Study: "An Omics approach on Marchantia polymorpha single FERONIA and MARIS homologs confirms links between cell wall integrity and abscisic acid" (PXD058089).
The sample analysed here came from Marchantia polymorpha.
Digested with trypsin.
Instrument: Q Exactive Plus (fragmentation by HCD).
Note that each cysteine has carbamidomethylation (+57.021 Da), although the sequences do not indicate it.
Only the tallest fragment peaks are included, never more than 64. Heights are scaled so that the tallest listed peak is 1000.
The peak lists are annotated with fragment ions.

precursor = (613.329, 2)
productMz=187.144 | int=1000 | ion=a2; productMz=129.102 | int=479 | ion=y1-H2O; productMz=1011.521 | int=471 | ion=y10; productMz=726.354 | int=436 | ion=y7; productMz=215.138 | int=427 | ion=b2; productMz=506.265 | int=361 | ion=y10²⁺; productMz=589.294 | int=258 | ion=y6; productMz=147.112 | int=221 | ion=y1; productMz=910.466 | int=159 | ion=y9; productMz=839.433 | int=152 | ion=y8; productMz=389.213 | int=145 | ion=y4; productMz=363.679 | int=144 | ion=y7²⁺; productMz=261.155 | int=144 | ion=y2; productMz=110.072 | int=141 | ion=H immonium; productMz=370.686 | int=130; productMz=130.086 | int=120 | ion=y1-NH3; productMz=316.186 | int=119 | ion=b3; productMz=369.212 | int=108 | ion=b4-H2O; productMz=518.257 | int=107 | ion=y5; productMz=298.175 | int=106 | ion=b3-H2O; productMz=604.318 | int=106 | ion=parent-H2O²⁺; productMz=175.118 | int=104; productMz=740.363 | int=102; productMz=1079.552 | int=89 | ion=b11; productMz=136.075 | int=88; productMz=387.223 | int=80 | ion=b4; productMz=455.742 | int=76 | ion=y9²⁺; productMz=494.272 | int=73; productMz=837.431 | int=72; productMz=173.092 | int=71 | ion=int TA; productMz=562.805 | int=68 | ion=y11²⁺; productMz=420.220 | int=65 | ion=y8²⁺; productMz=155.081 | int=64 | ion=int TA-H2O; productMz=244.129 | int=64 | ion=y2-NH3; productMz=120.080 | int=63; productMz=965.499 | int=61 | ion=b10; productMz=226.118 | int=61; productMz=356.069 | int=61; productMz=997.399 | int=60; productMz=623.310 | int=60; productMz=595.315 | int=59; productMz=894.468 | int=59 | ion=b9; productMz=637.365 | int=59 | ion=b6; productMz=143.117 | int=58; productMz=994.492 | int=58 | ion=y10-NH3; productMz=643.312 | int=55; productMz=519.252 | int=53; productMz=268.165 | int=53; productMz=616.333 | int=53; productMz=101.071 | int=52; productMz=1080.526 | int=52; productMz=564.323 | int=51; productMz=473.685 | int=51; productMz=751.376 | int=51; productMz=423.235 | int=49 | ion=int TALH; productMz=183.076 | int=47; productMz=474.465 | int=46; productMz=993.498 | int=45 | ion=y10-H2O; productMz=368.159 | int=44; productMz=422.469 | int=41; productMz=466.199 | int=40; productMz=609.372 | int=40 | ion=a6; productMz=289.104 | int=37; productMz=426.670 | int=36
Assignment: TLTALHAEGANK
Certainty: 99%
PTMs: none
Formula: C52H88N16O18
Calculated monoisotopic mass: 1224.6463 Da
Explained intensity: 78%
Bonds covered: 11 of 11
Order not shown by the fragments: none